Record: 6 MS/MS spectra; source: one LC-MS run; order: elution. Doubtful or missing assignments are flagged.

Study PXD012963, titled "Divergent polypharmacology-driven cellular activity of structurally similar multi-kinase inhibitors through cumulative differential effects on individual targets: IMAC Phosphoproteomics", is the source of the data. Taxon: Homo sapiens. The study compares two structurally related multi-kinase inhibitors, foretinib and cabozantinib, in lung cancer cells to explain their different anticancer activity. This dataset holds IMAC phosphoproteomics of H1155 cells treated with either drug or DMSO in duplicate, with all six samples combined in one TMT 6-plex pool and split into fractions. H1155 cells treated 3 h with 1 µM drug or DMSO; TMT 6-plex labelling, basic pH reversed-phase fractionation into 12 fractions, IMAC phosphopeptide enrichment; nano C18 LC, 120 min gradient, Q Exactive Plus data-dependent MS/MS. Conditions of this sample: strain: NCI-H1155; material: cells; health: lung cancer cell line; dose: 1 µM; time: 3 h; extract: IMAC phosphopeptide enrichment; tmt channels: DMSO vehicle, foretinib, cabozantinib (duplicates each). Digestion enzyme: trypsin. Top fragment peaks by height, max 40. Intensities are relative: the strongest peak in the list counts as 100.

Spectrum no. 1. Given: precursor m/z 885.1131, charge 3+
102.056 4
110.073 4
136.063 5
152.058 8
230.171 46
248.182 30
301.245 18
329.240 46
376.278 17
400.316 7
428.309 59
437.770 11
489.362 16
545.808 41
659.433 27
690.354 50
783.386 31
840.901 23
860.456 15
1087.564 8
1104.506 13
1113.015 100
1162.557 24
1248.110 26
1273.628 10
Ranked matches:
#1 (+229.16)-VVPGQFDDADSSDSENRDLK(+229.16) picked at isotope +1 (probable)
From protein: Serine/threonine-protein kinase RIO1 (RIOK1, Q9BRS2); Protein's organism: Homo sapiens
Explained peaks:
376.28: y1
489.36: y2
437.77: y5²⁺
545.81: y7²⁺
690.35: y10²⁺
783.39: y12²⁺
840.90: y13²⁺
1113.02: y18²⁺
1162.56: y19²⁺
329.24: b1
428.31: b2
1087.56: b8
1273.63: b10
1104.51: y18-NH3²⁺
301.25: a1
400.32: a2
102.06: immonium E
230.17: cleaved tag

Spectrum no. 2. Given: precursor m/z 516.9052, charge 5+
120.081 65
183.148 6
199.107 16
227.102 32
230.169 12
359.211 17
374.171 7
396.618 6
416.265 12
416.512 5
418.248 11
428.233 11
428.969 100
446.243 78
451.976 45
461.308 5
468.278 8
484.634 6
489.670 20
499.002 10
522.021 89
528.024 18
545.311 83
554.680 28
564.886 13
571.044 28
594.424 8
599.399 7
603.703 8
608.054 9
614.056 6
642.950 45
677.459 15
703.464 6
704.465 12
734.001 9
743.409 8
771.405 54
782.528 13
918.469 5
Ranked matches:
#1 (+229.16)-ESVPEFPLS(+79.97)PPK(+229.16)K(+229.16)K(+229.16) picked at isotope +1 (confident)
From protein: Stathmin (STMN1, P16949); Protein's organism: Homo sapiens
Explained peaks:
594.42: y4²⁺
396.62: y4³⁺
642.95: y5²⁺
428.97: y5³⁺
484.63: y6³⁺
554.68: y8³⁺
603.70: y9³⁺
359.21: b1
446.24: b2
545.31: b3
771.41: b5
918.47: b6
677.46: y6-H3PO4²⁺
734.00: y7-H3PO4²⁺
782.53: y8-H3PO4²⁺
428.23: b2-H2O
418.25: a2
743.41: a5
199.11: internal PE-CO
227.10: internal PE
374.17: internal PEF
120.08: immonium F
230.17: cleaved tag

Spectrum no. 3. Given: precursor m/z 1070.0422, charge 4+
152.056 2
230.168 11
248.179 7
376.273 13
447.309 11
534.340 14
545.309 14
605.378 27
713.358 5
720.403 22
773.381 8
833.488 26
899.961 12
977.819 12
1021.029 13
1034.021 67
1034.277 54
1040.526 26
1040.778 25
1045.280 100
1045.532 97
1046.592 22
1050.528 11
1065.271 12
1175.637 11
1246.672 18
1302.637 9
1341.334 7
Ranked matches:
#1 (+229.16)-SLDGAAAVDSADRSPRPTS(+79.97)APAITQGQVAEGGVLDASAK(+229.16) picked at isotope +2 (unlikely)
#2 (+229.16)-SLDGAAAVDSADRSPRPTSAPAIT(+79.97)QGQVAEGGVLDASAK(+229.16) picked at isotope +2 (unlikely)
#3 (+229.16)-SLDGAAAVDSADRSPRPT(+79.97)SAPAITQGQVAEGGVLDASAK(+229.16) picked at isotope +2 (unlikely)
#4 (+229.16)-SLDGAAAVDSADRS(+79.97)PRPTSAPAITQGQVAEGGVLDASAK(+229.16) picked at isotope +2 (unlikely)
Explained peaks for the first candidate:
376.27: y1
447.31: y2
534.34: y3
605.38: y4
720.40: y5
833.49: y6
1046.59: y9
1175.64: y10
1246.67: y11
545.31: b3
1302.64: b12
773.38: b14²⁺
899.96: b16²⁺
230.17: cleaved tag

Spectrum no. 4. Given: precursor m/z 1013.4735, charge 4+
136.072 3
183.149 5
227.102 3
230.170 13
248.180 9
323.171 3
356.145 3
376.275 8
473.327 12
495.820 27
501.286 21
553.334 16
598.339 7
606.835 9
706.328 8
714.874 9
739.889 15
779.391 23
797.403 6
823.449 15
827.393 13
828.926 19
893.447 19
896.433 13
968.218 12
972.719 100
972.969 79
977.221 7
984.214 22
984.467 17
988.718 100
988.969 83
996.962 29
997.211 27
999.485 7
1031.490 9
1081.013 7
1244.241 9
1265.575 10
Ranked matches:
#1 (+229.16)-YEK(+229.16)FGESEEVEM(+15.99)EVES(+79.97)DEEDDK(+229.16)QEK(+229.16) picked at isotope +1 (confident)
From protein: Splicing factor 3A subunit 1 (SF3A1, Q15459); Protein's organism: Homo sapiens
Explained peaks:
376.28: y1
495.82: y4²⁺
553.33: y5²⁺
739.89: y8²⁺
797.40: y9²⁺
606.84: b6²⁺
714.87: b8²⁺
779.39: b9²⁺
828.93: b10²⁺
893.45: b11²⁺
1031.49: b13²⁺
1081.01: b14²⁺
896.43: y11-H3PO4²⁺
988.72: p-H3PO4⁴⁺
230.17: cleaved tag
988.97: p-H3PO4⁴⁺ iso1

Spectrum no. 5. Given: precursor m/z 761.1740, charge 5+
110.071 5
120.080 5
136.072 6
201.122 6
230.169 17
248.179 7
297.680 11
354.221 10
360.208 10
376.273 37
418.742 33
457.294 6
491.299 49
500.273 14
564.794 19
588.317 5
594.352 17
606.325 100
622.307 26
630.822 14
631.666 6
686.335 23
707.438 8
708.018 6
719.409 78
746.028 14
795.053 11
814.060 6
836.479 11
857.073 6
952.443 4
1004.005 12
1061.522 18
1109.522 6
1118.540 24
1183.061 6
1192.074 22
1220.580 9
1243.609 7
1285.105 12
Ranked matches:
#1 (+229.16)-INHLEYEDQYK(+229.16)DDNFGEGNDGGILDDK(+229.16) picked at isotope +1 (likely)
#2 (+229.16)-INHLEYEDQYK(+229.16)DDNFGEGN(+0.98)DGGILDDK(+229.16) (unlikely)
From protein: Double-strand-break repair protein rad21 homolog (RAD21, O60216); Protein's organism: Homo sapiens
Explained peaks for the first candidate:
376.27: y1
491.30: y2
606.33: y3
719.41: y4
360.21: y4²⁺
457.29: b2
594.35: b3
297.68: b3²⁺
707.44: b4
354.22: b4²⁺
836.48: b5
418.74: b5²⁺
500.27: b6²⁺
564.79: b7²⁺
1243.61: b8
622.31: b8²⁺
686.34: b9²⁺
1004.01: b12²⁺
1061.52: b13²⁺
708.02: b13³⁺
1118.54: b14²⁺
746.03: b14³⁺
1192.07: b15²⁺
795.05: b15³⁺
1220.58: b16²⁺
814.06: b16³⁺
1285.11: b17²⁺
857.07: b17³⁺
952.44: b20³⁺
588.32: y3-H2O
1183.06: b15-H2O²⁺
110.07: immonium H
120.08: immonium F
230.17: cleaved tag

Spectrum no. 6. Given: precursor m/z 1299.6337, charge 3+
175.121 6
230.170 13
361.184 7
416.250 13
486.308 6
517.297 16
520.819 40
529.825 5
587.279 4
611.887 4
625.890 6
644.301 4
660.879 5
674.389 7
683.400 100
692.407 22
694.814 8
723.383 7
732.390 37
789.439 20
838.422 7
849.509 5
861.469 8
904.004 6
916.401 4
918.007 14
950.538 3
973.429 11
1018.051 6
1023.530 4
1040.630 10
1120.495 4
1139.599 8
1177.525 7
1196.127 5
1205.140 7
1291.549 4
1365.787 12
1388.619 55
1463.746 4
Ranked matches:
#1 (+229.16)-WTPK(+229.16)S(+79.97)PLDPDSGLLSC(+57.02)TLPNGFGGQSGPEGER picked at isotope +2 (confident)
From protein: Sentrin-specific protease 3 (SENP3, Q9H4L4); Protein's organism: Homo sapiens
Explained peaks:
175.12: y1
361.18: y3
587.28: y5
644.30: y6
973.43: y10
1120.50: y11
1177.53: y12
1388.62: y14
694.81: y14²⁺
416.25: b1
517.30: b2
486.31: b4²⁺
732.39: b8²⁺
838.42: b10²⁺
1023.53: b14²⁺
1040.63: b5-H3PO4
520.82: b5-H3PO4²⁺
625.89: b7-H3PO4²⁺
1365.79: b8-H3PO4
683.40: b8-H3PO4²⁺
723.38: b8-H2O²⁺
789.44: b10-H3PO4²⁺
861.47: b12-H3PO4²⁺
918.01: b13-H3PO4²⁺
1205.14: b18-H3PO4²⁺
230.17: cleaved tag